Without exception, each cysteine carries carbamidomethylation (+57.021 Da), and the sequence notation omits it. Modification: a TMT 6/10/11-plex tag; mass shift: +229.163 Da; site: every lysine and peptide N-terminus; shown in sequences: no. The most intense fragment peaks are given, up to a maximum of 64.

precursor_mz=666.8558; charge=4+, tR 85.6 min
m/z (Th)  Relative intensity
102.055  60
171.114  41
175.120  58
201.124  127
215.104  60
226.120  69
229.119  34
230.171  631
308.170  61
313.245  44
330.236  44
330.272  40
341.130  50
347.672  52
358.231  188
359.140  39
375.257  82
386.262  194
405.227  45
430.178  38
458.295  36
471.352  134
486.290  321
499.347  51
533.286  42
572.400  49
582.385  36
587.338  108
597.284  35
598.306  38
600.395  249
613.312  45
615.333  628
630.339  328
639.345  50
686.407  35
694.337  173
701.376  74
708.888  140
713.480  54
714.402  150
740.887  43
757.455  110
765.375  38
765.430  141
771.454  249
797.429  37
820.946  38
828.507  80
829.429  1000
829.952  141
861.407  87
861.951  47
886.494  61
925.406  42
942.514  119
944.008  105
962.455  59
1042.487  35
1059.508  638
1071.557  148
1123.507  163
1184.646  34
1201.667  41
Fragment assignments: 175.120 [y_1]; 597.284 [y_4]; 694.337 [y_5]; 347.672 [y_5 2+]; 765.375 [y_6]; 925.406 [y_7]; 1123.507 [y_9]; 740.887 [y_10 2+]; 797.429 [y_11 2+]; 861.951 [y_12 2+]; 358.231 [b_1]; 486.290 [b_2]; 615.333 [b_3]; 714.402 [b_4]; 829.429 [b_5]; 942.514 [b_6]; 1071.557 [b_7]; 1184.646 [b_8]; 771.454 [b_9 2+]; 405.227 [y_3-CH4SO]; 533.286 [y_4-CH4SO]; 630.339 [y_5-CH4SO]; 701.376 [y_6-CH4SO]; 861.407 [y_7-CH4SO]; 962.455 [y_8-CH4SO]; 1059.508 [y_9-CH4SO]; 708.888 [y_10-CH4SO 2+]; 765.430 [y_11-CH4SO 2+]; 829.952 [y_12-CH4SO 2+]; 598.306 [b_3-NH3]; 330.236 [a_1]; 458.295 [a_2]; 587.338 [a_3]; 686.407 [a_4]; 201.124 [internal EV-CO]; 215.104 [internal VD]; 226.120 [internal PQ]; 229.119 [internal EV]; 341.130 [internal PTC-H2O]; 359.140 [internal PTC]; 430.178 [internal PTCA]; 471.352 [internal LK]; 582.385 [internal ELK-H2O]; 600.395 [internal ELK]; 713.480 [internal IELK]; 102.055 [immonium E]; 230.171 [whole tag]
Leading candidate: QQEVDIELKPTCAPQFM[Oxidation]R
Match confidence: 0.99
Elemental formula: C110[13C]8H192N28[15N]2O35S2
Matched intensity: 86%
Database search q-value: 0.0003
From protein: Radical SAM domain protein (Dhaf_3350, B8G2L8)

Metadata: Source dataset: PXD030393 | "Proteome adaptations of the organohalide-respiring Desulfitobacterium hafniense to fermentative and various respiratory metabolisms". The sample derives from Desulfitobacterium hafniense DCB-2. The sample: strain: DCB-2; material: cells; extract: OFF-Gel peptide fraction; fraction: 03. Enzymatic digestion was performed using trypsin. Note that the data were acquired on Orbitrap Fusion Lumos with HCD fragmentation.